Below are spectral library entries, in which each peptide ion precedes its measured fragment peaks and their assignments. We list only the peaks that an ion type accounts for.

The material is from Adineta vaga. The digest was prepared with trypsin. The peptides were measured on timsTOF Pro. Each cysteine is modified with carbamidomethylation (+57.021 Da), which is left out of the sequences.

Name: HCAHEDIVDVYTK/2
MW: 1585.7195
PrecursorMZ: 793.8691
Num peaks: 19
411.224 3 y3
478.200 1 a4
506.196 1 b4
510.293 3 y4
588.760 2 b10++
625.323 2 y5
635.231 2 b5
750.263 3 b6
784.860 5 precursor-H2O++
952.503 1 y8
962.424 2 b8
1077.445 12 b9
1081.543 1 y9
1176.510 1 b10
1339.578 3 b11
1431.660 1 y12-H2O
1440.624 2 b12
1449.670 13 y12
1586.731 100 precursor
Est. probability: 99%

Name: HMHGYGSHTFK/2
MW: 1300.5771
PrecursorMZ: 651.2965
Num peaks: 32
241.112 3 a2
269.107 16 b2
294.180 6 y2
383.168 2 int GSHT
388.155 12 b3-H2O
395.232 5 y3
406.167 3 b3
454.185 4 b8++
463.191 2 b4
514.280 2 y4-H2O
532.287 2 y4
578.240 4 b10++
598.261 2 a5
619.323 2 y5
626.250 3 b5
676.343 8 y6
752.291 5 b7-H2O
770.303 5 b7
839.407 6 y7
878.420 3 y8-H2O
879.371 9 a8
889.352 4 b8-H2O
896.424 23 y8
907.366 10 b8
990.402 14 b9-H2O
1008.412 10 b9
1015.476 10 y9-H2O
1033.486 51 y9
1137.473 4 b10-H2O
1146.512 4 y10-H2O
1164.529 18 y10
1301.586 100 precursor
Est. probability: 99%

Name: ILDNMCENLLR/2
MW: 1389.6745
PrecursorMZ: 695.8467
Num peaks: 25
227.179 5 b2
288.205 8 y2
342.199 11 b3
343.164 7 int LDN
361.117 4 int DNM
401.289 9 y3
404.126 4 int CEN
428.253 4 a4
456.247 7 b4
474.203 7 int LDNM
515.333 22 y4
587.287 6 b5
644.371 30 y5
687.331 12 precursor-NH3++
787.379 11 y6-NH3
804.405 100 y6
935.446 36 y7
1032.461 6 y8-NH3
1049.487 51 y8
1147.481 5 y9-NH3
1164.514 100 y9
1259.586 4 y10-H2O
1260.579 18 y10-NH3
1277.599 36 y10
1390.688 34 precursor
Est. probability: 99%

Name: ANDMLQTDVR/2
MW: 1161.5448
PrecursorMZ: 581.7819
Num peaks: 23
230.077 3 int ND
274.187 20 y2
284.087 7 b3-NH3
301.115 19 b3
361.121 6 int NDM
389.215 2 y3
415.129 4 b4-NH3
444.208 2 int QTDV
473.239 3 y4-NH3
474.206 2 int NDML
490.262 28 y4
528.216 2 b5-NH3
545.243 4 b5
600.312 9 y5-H2O
601.293 9 y5-NH3
618.320 85 y5
673.295 2 b6
714.376 7 y6-NH3
731.405 100 y6
845.421 4 y7-NH3
862.446 33 y7
977.471 44 y8
1091.517 3 y9
Est. probability: 99%